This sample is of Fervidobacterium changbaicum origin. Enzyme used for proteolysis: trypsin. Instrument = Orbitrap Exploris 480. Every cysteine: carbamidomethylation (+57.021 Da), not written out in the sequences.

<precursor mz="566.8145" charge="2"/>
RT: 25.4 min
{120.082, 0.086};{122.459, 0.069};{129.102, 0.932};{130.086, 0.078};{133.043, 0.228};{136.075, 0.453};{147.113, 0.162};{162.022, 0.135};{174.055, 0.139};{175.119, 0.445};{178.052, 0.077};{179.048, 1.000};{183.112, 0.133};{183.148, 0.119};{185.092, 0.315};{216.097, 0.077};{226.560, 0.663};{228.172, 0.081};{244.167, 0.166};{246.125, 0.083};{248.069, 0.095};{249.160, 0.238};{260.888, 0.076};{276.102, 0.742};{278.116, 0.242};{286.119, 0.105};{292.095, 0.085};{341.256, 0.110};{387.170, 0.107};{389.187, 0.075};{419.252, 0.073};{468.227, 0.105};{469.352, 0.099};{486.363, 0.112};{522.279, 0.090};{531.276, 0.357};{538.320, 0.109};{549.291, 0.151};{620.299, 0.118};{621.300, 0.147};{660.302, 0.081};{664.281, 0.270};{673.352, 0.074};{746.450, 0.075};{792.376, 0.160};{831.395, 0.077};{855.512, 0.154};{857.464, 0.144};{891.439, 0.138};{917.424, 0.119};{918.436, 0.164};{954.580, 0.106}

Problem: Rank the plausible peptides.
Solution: KLVKPGMTVC (prob. 0.99)

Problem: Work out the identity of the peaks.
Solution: y(1) = 179.048, y(6) = 664.281, y(2) = 278.116, imm. C(cam) = 133.043, y(7) = 792.376, b(8) = 855.512, y(8) = 891.439, b(3) = 341.256, int(PGMT) = 387.170, b(9) = 954.580, b(4) = 469.352, int(GMTV) = 389.187, b(8)-H2O++ = 419.252

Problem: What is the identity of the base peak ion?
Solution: That's y(1) at m/z 179.048, in other words the last residue (C), charge 1+.

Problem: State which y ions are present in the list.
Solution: y1, y2, y6, y7 and y8.